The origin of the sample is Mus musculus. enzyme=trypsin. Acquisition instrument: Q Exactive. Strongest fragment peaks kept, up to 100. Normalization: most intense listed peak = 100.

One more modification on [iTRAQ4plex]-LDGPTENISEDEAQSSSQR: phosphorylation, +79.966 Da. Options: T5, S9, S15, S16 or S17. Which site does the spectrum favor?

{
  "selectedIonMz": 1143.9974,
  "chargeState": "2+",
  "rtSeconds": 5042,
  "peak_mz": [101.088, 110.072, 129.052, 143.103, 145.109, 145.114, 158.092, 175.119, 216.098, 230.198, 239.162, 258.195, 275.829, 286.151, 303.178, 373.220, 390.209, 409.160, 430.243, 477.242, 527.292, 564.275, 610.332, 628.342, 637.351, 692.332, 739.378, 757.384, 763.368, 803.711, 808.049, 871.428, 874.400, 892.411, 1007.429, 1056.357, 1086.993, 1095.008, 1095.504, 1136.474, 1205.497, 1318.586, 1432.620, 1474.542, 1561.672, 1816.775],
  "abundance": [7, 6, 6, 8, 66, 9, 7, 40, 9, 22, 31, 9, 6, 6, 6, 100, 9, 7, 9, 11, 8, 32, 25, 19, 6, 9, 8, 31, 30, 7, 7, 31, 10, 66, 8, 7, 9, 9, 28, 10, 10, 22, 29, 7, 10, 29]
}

S9 fits b5 at 628.342, b6 at 757.384 and b7 at 871.428; the alternative, T5, fails to. It is S9, and not S15, that fits y5 at 564.275, y7 at 763.368 and y8 at 892.411. Supporting ion data: y5 at 564.275, y7 at 763.368 and y8 at 892.411. Fit: S9, not S16. The residue carrying it is S9: [iTRAQ4plex]-LDGPTENIS[Phospho]EDEAQSSSQR.

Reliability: high, 99%
Matched peaks: {"y1": 175.12, "y2": 303.18, "y3": 390.21, "y4": 477.24, "y5": 564.28, "y6": 692.33, "y7": 763.37, "y8": 892.41, "y9": 1007.43, "y10": 1136.47, "b1": 258.20, "b2": 373.22, "b3": 430.24, "b4": 527.29, "b5": 628.34, "b6": 757.38, "b7": 871.43, "y1-NH3": 158.09, "y2-NH3": 286.15, "y8-H2O": 874.40, "y11-H3PO4": 1205.50, "y12-H3PO4": 1318.59, "y13-H3PO4": 1432.62, "y14-H3PO4": 1561.67, "y17-H3PO4": 1816.78, "b5-H2O": 610.33, "b6-H2O": 739.38, "a1": 230.20, "precursor-H3PO4++": 1095.01, "internal-QS": 216.10, "tag ion": 145.11}